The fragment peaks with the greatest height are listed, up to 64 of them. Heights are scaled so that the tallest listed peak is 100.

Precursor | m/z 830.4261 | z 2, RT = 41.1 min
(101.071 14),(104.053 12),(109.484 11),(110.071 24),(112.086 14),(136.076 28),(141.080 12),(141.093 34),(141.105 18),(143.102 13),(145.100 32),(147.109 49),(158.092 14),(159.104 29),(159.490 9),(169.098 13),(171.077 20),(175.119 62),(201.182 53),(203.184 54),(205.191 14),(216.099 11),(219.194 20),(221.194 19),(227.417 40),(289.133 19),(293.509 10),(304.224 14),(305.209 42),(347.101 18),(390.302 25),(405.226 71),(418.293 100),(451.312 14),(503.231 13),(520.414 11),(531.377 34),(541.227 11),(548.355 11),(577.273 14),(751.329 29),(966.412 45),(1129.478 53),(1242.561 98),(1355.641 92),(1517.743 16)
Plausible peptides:
1) [+304.2054]-ILYSQC[+71.0371]GDVMR, 0.90
Mods: an iTRAQ 8-plex tag on the N-terminus and propionamide on C6
Chemical formula: C64[13C]7H118N19[15N]O21S2
Share of listed intensity explained: 50%
Bond coverage: 7 of 10
Measured neutral mass: 1658.838 Da
Order taken from the database: S4-Q5, G7-D8, V9-M10
Identified fragments:
immonium Q 101.071
immonium M 104.053
immonium R-NH3 112.086
immonium Y 136.076
y1-NH3+ 158.092
y1+ 175.119
int. SQ 216.099
y2-NH3+ 289.133
int. C[+71.0371]GD 347.101
a1+ 390.302
y3+ 405.226
b1+ 418.293
y4-NH3+ 503.231
b2+ 531.377
y5+ 577.273
y6+ 751.329
y8+ 966.412
y9+ 1129.478
y10+ 1242.561

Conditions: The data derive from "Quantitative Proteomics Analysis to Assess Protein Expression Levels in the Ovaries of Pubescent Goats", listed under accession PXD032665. The sample analysed here came from Capra hircus. Sample details: strain: Anhui white goat; material: ovary; itraq mix: prepubertal and pubertal ovaries. The proteins underwent trypsin digestion. Spectra were acquired on Q Exactive HF.